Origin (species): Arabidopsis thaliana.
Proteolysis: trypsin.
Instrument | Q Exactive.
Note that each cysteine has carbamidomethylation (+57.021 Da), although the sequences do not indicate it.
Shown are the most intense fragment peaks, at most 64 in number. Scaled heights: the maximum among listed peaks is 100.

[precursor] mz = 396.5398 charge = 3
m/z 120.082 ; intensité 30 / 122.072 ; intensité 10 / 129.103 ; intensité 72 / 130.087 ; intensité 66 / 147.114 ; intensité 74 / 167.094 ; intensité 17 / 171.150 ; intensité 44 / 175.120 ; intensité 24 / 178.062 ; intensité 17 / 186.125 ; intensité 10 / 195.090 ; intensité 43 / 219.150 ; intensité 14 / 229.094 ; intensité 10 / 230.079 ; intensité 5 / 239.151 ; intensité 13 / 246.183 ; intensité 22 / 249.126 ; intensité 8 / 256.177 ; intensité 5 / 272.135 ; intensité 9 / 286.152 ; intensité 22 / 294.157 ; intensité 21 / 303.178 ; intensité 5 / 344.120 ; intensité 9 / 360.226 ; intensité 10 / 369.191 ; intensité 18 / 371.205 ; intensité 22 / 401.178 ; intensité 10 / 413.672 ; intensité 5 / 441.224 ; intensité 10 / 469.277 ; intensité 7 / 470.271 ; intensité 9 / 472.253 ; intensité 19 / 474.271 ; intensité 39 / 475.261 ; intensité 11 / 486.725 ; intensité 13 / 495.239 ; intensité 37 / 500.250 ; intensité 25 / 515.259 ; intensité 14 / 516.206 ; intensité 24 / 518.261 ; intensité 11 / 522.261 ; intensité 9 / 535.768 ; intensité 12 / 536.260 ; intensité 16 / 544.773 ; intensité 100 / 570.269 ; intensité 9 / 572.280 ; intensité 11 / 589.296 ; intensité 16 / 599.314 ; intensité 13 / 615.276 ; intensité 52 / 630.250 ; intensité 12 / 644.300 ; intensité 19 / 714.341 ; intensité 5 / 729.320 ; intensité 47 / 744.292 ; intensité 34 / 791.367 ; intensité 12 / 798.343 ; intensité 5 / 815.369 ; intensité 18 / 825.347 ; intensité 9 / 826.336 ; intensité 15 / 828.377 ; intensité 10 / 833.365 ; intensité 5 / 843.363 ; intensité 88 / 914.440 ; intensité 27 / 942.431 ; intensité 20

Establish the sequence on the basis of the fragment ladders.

Precursor m/z 396.5398 at 3+ works out to 1186.598 Da neutral mass.

y ladder, read from the C-terminal end, beginning with water plus a proton (19.018):
y1 147.114: +128.096 = K
y2 246.183: +99.069 = V
y3 360.226: +114.043 = N
y4 474.271: +114.045 = N
y5 589.296: +115.025 = perhaps D
y7 833.365: +244.069 = a gap (could be D + E, or M(+15.99) + P, in either order)
Intact peptide (MH+) less the final y ion: 354.24 = a gap, not read here

We read the b series from the N-terminus, starting from a proton (1.007):
b ion 470.271: +469.264 = a gap, not read here
b ion 599.314: +129.043 = E
b ion 714.341: +115.027 = perhaps D
b ion 828.377: +114.036 = N
b ion 942.431: +114.054 = N
What is left from the last b ion to MH+ less water: 227.16 = a gap (could be K + V, in either order)

The complement of y 833.365 lies 115.02 from b 470.271: D

Partial sequence: [gap 354.24]DE[gap 115.027]NNVK.

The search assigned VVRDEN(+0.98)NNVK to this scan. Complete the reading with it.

354.24 = VVR (calculated 354.238)
115.027 = N(+0.98) (calculated 115.027)
Its calculated mass is 1186.594 Da, and the precursor gives 1186.598.

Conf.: 0.95
Next best: VVRDENN(+0.98)NVK - 0.05
What each peak is under the best match: [(129.103, "y1-H2O"), (130.087, "y1-NH3"), (147.114, "y1"), (171.150, "a2"), (246.183, "y2"), (344.120, "int N(+0.98)NN"), (360.226, "y3"), (371.205, "int VRD"), (401.178, "int RDE"), (470.271, "b4"), (474.271, "y4"), (486.725, "y8-NH3^2"), (495.239, "y8^2"), (500.250, "int VRDE"), (516.206, "int RDEN(+0.98)"), (535.768, "y9-H2O^2"), (536.260, "y9-NH3^2"), (544.773, "y9^2"), (589.296, "y5"), (599.314, "b5"), (714.341, "b6"), (815.369, "y7-H2O"), (828.377, "b7"), (833.365, "y7"), (914.440, "a8"), (942.431, "b8")]